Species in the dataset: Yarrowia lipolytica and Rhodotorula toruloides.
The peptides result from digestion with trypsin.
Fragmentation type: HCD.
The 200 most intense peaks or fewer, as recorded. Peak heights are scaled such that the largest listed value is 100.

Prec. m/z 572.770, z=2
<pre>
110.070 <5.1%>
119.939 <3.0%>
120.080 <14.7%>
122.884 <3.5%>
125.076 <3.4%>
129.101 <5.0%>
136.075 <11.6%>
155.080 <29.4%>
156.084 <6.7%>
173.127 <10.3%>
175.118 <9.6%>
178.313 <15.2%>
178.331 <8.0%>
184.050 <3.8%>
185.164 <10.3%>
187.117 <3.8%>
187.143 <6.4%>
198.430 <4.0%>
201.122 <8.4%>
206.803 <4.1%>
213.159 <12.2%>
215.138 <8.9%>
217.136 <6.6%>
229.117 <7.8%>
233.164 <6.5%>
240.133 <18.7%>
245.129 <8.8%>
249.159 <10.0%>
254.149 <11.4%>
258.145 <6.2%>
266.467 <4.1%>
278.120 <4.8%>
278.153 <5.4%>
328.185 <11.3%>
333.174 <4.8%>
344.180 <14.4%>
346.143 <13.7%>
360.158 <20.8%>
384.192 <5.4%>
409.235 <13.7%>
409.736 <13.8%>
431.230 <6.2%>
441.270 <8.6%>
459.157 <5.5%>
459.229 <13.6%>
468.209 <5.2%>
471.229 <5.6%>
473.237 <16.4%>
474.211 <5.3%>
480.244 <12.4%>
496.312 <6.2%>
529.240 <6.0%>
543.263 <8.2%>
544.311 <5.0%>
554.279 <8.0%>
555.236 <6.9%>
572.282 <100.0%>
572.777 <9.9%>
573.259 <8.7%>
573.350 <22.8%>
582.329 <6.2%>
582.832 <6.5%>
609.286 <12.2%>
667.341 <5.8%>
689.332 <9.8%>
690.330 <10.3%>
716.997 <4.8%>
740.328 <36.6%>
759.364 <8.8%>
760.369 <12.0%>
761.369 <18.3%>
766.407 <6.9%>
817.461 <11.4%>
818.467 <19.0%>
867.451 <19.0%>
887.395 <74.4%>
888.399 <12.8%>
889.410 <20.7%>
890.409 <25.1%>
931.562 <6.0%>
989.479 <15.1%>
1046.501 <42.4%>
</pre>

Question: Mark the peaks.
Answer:
120.080 → Imm-F
129.101 → y1-H2O
240.133 → b3-H2O
258.145 → b3
333.174 → y3
480.244 → y4
609.286 → y5
740.328 → y6
887.395 → y7
888.399 → y7 isotope

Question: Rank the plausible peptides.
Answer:
1. GSIFMEFADK | firm, 99%

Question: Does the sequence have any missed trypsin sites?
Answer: Zero missed sites.

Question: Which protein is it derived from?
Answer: BY PROTMAP: gi|472588334|gb|EMS25806.1| lupus La protein [Rhodosporidium toruloides NP11] gi|647396121|emb|CDR38144.1| RHTO0S03e04522g1_1 [Rhodosporidium toruloides] (FGENESH: predicted gene_1.683, A0A0K3C894, Rhodotorula toruloides), residues 217 to 226.